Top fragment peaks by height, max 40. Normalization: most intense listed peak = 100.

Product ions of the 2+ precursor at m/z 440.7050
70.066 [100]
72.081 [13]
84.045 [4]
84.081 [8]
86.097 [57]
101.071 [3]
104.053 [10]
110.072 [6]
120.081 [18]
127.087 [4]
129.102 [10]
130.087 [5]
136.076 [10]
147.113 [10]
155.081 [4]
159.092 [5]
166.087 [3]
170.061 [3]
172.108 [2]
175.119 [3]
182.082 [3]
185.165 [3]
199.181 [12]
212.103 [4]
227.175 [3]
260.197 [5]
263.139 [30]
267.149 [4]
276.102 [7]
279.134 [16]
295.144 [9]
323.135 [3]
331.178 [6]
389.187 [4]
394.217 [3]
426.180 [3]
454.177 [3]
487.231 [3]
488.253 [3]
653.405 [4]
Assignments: 70.066 [imm. P] | 84.045 [imm. Q-NH3] | 101.071 [imm. Q] | 104.053 [imm. M] | 120.081 [imm. F] | 127.087 [a2] | 155.081 [b2] | 166.087 [y1] | 212.103 [b3] | 263.139 [y2] | 487.231 [b5]
Interpretation: GPGFQMPF
Probability: 60%
Observed mass: 879.395 Da

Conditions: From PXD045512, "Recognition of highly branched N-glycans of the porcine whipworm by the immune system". organism=Trichuris suis. Protease: trypsin. The mass spectrometer used for acquisition was Q Exactive.